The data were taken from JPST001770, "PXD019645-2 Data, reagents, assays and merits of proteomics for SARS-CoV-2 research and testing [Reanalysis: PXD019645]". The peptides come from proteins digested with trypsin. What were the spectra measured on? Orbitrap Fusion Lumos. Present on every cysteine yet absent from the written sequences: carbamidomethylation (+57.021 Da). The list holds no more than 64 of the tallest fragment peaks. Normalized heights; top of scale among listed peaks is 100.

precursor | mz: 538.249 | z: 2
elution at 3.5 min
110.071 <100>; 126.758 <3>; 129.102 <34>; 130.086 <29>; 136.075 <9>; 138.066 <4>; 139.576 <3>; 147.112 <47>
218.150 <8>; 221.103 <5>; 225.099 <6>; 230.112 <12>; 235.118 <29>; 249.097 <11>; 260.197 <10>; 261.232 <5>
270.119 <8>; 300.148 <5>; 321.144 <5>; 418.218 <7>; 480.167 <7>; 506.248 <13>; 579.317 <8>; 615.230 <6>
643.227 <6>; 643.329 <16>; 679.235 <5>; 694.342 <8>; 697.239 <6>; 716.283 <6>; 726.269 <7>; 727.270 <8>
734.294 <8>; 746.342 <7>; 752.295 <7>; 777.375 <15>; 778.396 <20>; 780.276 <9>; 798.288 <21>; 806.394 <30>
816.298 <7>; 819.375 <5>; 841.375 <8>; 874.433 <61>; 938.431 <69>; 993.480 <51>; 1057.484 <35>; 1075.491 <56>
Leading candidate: HPM(ox)DMSTIK (almost certain)
Modifications: oxidation on M3; Calculated mass: 1074.4838 Da; Share of listed intensity explained: 63%; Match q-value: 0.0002
Marked peaks: y1 (147.112) | y2 (260.197) | y5 (579.317) | y6 (694.342) | y7 (841.375) | y8 (938.431) | b2 (235.118) | b4^2+ (249.097) | b7 (816.298) | y1-H2O (129.102) | y1-NH3 (130.086) | y7-CH4SO (777.375) | y8-CH4SO (874.433) | b6-H2O (697.239) | b7-H2O (798.288) | prec-CH4SO^2+ (506.248) | prec (1075.491) | immonium H (110.071)